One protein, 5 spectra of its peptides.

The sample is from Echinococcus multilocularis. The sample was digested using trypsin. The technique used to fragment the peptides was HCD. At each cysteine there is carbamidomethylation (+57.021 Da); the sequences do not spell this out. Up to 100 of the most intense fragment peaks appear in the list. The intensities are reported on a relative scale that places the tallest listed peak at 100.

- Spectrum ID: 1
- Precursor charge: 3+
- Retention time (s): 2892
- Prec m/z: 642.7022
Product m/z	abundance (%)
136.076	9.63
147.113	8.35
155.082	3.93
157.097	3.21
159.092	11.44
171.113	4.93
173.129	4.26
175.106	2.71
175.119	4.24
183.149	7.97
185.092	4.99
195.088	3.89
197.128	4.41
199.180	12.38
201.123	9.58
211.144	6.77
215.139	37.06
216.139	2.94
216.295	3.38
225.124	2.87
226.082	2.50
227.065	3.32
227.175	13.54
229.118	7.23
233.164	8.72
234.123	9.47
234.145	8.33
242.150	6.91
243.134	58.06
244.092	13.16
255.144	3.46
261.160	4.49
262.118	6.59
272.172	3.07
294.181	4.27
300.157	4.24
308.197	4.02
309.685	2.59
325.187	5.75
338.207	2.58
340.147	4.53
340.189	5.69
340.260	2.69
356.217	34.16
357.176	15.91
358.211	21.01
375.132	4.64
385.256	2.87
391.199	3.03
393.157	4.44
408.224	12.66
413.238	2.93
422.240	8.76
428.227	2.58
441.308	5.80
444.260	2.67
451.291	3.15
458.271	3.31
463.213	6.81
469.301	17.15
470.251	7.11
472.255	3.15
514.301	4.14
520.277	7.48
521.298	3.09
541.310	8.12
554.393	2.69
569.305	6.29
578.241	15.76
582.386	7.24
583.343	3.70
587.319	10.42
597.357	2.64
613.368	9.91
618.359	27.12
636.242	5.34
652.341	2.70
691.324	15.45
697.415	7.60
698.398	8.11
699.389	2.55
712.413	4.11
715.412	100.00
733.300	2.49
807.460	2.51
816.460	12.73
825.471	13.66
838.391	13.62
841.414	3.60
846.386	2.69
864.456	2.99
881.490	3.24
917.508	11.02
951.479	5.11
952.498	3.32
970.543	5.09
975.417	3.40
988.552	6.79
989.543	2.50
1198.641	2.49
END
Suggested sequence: LELLLQDLATTPPINFK
How sure: 0.99
Explained peaks:
mz,ion
715.412,y_6
243.134,b_2
215.139,a_2
356.217,b_3
618.359,y_5
358.211,y_6++
469.301,b_4
357.176,int(LQD)
825.471,b_7
227.175,int(LL)
244.092,int(QD)
816.460,y_7
408.224,y_3
199.180,int(LL-CO)
917.508,y_8
201.123,int(DL-CO)
234.123,int(NF-CO)
422.240,int(PPIN)
147.113,y_1
183.149,int(PI-CO)
582.386,b_5
229.118,int(DL)
242.150,int(LQ)
988.552,y_9
211.144,int(PI)
262.118,int(NF)
569.305,int(PPINF)
441.308,a_4
325.187,int(PIN)
970.543,y_9-H2O
261.160,y_4++
294.181,y_2
300.157,int(DLA)
308.197,int(PPI)
472.255,int(PINF)
451.291,b_4-H2O
391.199,y_3-NH3
225.124,b_2-H2O
554.393,a_5
340.260,int(LLL)
309.685,y_5++
338.207,b_3-H2O
807.460,b_7-H2O
1198.641,y_11-H2O

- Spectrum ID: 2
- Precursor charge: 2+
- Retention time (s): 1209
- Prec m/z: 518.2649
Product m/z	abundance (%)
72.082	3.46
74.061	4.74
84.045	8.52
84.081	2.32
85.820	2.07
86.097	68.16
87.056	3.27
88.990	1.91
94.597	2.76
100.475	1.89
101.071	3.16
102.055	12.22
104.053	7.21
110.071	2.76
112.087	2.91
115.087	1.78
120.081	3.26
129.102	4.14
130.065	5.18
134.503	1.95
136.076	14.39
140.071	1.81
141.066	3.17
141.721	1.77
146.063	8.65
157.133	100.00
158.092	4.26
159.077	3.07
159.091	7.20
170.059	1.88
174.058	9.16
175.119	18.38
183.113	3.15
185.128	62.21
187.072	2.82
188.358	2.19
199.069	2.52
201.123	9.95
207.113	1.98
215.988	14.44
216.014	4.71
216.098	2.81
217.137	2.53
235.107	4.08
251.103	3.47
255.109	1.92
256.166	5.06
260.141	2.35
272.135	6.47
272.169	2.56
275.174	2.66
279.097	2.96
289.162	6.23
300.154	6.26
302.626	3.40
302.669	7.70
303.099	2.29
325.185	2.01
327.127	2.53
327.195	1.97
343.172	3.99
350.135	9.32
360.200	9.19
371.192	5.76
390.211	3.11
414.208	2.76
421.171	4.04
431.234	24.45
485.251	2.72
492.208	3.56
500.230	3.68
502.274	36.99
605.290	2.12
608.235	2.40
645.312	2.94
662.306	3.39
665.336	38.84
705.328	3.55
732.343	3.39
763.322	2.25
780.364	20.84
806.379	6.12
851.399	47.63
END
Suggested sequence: ALADYAAANR
How sure: 0.99
Explained peaks:
mz,ion
157.133,a_2
86.097,imm L/I
185.128,b_2
851.399,y_8
665.336,y_6
502.274,y_5
431.234,y_4
780.364,y_7
175.119,y_1
136.076,imm Y
350.135,int(ADY)
360.200,y_3
272.135,y_2-NH3
300.154,int(LAD)
289.162,y_2
371.192,b_4
256.166,b_3
158.092,y_1-NH3
235.107,int(YA)
421.171,int(ADYA)
343.172,y_3-NH3
251.103,int(DY-CO)
87.056,imm N
159.077,int(AD-CO)
279.097,int(DY)
112.087,imm R-NH3
187.072,int(AD)
414.208,y_4-NH3
485.251,y_5-NH3
605.290,b_6
207.113,int(YA-CO)

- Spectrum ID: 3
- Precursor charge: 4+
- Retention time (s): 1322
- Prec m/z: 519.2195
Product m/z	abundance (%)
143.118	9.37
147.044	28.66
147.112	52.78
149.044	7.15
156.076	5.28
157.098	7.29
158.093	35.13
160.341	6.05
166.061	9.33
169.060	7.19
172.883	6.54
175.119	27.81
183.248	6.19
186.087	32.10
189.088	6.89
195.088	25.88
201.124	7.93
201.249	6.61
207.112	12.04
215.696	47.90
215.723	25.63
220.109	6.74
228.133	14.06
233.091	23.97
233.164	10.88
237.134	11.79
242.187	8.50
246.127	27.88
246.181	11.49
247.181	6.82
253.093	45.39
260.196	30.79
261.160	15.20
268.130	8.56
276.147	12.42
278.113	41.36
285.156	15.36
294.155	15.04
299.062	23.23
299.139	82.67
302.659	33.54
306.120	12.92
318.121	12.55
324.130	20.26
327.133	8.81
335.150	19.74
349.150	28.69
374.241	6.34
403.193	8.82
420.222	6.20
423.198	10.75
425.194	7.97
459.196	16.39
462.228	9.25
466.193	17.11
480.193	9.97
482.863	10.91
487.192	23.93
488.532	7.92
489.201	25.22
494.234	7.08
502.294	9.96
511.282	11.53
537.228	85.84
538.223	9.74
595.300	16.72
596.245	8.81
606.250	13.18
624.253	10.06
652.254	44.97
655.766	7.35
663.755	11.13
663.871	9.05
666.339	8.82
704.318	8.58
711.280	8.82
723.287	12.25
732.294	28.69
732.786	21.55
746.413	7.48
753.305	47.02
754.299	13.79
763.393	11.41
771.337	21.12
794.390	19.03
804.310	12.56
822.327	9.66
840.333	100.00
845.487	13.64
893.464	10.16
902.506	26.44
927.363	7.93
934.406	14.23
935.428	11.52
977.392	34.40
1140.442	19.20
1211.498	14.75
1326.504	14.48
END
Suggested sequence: YYNAVHDAYHSTDAMCR
How sure: 0.99
Explained peaks:
mz,ion
840.333,y_7
537.228,y_4
299.139,a_2
753.305,y_6
652.254,y_5
158.093,y_1-NH3
977.392,y_8
349.150,int(YNA)
732.294,y_12++
175.119,y_1
489.201,y_8++
487.192,int(HDAY)
324.130,int(HDA)
335.150,y_2
466.193,y_3
459.196,b_8-NH3++
285.156,int(NAV)
1211.498,y_10
934.406,b_8
606.250,y_10++
318.121,y_2-NH3
723.287,y_12-H2O++
423.198,int(AVHD)
480.193,y_8-H2O++
822.327,y_7-H2O
327.133,b_2
488.532,y_12+++

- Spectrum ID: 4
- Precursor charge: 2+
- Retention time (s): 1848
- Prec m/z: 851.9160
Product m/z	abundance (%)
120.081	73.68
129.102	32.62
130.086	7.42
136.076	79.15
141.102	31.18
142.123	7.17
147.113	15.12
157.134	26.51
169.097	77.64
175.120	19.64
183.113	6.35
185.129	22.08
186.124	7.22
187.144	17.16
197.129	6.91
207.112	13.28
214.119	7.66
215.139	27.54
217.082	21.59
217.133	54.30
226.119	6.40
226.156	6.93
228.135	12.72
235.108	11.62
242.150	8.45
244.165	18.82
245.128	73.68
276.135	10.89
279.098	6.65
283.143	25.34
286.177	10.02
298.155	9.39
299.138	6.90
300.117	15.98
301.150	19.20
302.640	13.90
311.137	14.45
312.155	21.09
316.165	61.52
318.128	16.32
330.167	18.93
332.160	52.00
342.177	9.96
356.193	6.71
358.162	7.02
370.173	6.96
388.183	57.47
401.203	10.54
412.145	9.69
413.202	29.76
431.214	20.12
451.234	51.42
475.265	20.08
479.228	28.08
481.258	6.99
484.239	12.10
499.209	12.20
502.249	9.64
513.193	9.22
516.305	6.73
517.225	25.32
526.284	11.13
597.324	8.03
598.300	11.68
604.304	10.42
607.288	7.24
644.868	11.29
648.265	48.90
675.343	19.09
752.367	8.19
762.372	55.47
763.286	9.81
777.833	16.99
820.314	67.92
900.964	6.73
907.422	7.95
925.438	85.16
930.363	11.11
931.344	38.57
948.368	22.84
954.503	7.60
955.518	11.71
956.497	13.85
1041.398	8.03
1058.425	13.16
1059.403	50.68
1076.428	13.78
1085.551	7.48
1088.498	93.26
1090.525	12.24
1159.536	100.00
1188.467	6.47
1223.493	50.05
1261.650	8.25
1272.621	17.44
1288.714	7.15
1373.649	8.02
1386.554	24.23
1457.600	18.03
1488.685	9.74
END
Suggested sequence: LTDTLAYYSAESAAAR
How sure: 0.99
Explained peaks:
mz,ion
1159.536,y_11
1088.498,y_10
925.438,y_9
136.076,imm Y
762.372,y_8
413.202,b_4-H2O
215.139,b_2
312.155,b_3-H2O
431.214,b_4
475.265,y_5
175.120,y_1
301.150,int(SAAA)
675.343,y_7
330.167,b_3
1272.621,y_12
187.144,a_2
318.128,int(TDT)
300.117,int(TDT-H2O)
526.284,b_5-H2O
401.203,int(DTLA)
604.304,y_6
286.177,int(TLA)
1488.685,y_14
597.324,b_6-H2O
907.422,y_9-H2O
214.119,int(AAA)
197.129,b_2-H2O

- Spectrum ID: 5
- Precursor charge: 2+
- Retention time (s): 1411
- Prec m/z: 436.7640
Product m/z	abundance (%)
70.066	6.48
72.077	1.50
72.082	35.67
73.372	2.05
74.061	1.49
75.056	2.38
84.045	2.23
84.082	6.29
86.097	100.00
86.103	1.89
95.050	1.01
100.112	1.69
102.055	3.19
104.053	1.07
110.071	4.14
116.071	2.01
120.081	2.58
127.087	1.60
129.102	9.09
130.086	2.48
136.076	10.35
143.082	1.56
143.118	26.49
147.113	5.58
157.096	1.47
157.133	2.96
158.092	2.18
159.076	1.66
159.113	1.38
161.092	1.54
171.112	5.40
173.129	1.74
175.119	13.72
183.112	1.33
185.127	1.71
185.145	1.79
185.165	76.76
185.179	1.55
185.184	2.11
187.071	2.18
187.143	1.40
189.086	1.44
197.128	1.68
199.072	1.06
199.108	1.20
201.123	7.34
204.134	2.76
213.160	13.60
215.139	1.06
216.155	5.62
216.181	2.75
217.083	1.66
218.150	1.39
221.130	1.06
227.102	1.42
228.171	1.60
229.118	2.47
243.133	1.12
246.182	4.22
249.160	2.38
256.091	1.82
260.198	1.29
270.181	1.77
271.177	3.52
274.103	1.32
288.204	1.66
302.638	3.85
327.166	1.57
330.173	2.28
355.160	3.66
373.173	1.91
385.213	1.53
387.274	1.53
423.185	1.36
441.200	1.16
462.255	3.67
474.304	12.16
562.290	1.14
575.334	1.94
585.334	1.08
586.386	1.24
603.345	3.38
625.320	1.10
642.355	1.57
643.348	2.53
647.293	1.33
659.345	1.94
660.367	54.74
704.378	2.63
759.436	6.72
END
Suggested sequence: LVGESVLR
How sure: 0.99
Explained peaks:
mz,ion
86.097,imm L/I
185.165,a_2
660.367,y_6
72.082,imm V
175.119,y_1
213.160,b_2
474.304,y_4
129.102,int(VG-CO)
759.436,y_7
271.177,y_2-NH3
603.345,y_5
102.055,imm E
643.348,y_6-NH3
84.045,imm E-H2O
158.092,y_1-NH3
187.071,int(GE)
373.173,int(VGES)
256.091,int(GES-H2O)
270.181,b_3
288.204,y_2
159.076,int(GE-CO)
217.083,int(ES)
642.355,y_6-H2O
387.274,y_3
157.096,int(VG)
189.086,int(ES-CO)
274.103,int(GES)
199.072,int(ES-H2O)

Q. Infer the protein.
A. Sorting nexin 6 (EmuJ_000380100, A0A068Y2L7).

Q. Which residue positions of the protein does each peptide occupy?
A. YYNAVHDAYHSTDAMCR (236-252), LVGESVLR (256-263), LELLLQDLATTPPINFK (264-280), LTDTLAYYSAESAAAR (312-327), ALADYAAANR (336-345).

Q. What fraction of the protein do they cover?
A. 15% (68 of 465 residues).